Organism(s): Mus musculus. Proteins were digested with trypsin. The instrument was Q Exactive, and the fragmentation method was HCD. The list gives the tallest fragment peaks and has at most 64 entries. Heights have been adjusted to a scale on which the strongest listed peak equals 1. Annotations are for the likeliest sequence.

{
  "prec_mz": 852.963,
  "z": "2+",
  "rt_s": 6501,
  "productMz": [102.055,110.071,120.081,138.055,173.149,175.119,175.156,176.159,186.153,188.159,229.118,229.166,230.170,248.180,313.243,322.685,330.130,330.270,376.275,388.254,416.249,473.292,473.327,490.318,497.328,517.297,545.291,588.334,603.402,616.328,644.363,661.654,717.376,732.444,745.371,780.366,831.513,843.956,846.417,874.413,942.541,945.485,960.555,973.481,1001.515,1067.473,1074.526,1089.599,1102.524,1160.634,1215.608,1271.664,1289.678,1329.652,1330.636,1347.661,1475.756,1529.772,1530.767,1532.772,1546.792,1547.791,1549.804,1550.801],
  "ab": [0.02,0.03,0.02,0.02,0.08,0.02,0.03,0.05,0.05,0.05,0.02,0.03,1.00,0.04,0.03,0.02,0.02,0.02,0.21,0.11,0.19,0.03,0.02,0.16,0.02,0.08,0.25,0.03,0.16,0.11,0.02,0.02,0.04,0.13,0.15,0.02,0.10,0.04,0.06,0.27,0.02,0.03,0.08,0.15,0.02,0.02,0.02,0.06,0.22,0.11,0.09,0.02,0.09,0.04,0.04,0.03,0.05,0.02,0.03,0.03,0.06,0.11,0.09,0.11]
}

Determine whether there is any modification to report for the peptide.
Yes, specifically a TMT 6/10/11-plex tag on the N-terminus and a TMT 6/10/11-plex tag on K10.

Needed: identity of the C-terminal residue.
Lysine, written K.

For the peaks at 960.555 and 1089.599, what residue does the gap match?
It works out to 129.044, which fits glutamate (E) (residue mass 129.043).

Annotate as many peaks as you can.
376.275: y1 | 490.318: y2 | 603.402: y3 | 732.444: y4 | 831.513: y5 | 960.555: y6 | 1089.599: y7 | 1160.634: y8 | 1289.678: y9 | 416.249: b1 | 545.291: b2 | 616.328: b3 | 745.371: b4 | 874.413: b5 | 973.481: b6 | 1102.524: b7 | 1215.608: b8 | 1329.652: b9 | 473.292: y2-NH3 | 942.541: y6-H2O | 1271.664: y9-H2O | 388.254: a1 | 517.297: a2 | 588.334: a3 | 717.376: a4 | 846.417: a5 | 945.485: a6 | 1074.526: a7 | 843.956: precursor-H2O++ | 229.118: int. EV | 330.130: int. EAE | 102.055: immonium E | 230.170: intact tag

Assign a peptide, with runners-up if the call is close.
[+229.1629]-WEAEEVELNK[+229.1629]
Est. probability: 0.99

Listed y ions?
y1, y2, y3, y4, y5, y6, y7, y8 and y9.